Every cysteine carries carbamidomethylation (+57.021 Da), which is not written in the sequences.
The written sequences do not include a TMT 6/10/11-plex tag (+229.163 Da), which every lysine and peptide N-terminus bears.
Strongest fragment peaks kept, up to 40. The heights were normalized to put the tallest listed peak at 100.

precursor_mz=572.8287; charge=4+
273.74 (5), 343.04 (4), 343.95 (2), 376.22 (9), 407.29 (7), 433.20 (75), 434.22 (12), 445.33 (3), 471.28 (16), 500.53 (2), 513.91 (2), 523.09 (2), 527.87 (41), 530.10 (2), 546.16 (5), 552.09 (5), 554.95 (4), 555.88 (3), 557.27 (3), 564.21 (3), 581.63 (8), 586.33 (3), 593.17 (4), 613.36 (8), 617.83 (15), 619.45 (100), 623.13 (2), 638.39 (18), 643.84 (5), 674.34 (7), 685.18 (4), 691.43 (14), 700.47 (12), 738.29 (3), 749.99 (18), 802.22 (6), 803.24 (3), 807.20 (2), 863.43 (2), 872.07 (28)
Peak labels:
y1 +K: 376.22
y2 +G: 433.20
y3 +L: 546.16
y9^2: 617.83
y10^2 +I: 674.34
y11^2 +Q: 738.29
y12^2 +Q: 802.22
b3 +VDL: 557.27
b4 +Q: 685.18
b6^2 +QQ: 471.28
b7^2 +I: 527.87
b8^2 +M: 593.17
b9^2 +T: 643.84
b10^2 +I: 700.47
b11^2 +V: 749.99
b13^2 +DE: 872.07
b10-H2O^2: 691.43
y2+i: 434.22
Call: VDLQQQIMTIVDELGK - confident, 99%
Formula: C95[13C]8H176N22[15N]2O31S | Bonds covered: 12 of 15 | Neutral mass: 2287.286 Da | Stretches of unproven order: V1-L3, D12-E13

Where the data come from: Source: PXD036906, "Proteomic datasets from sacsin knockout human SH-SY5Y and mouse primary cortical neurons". The sample comes from Mus musculus. Protein cleavage by trypsin. Precursor fragmentation: CID. Fragment m/z values are accurate only to about 0.5.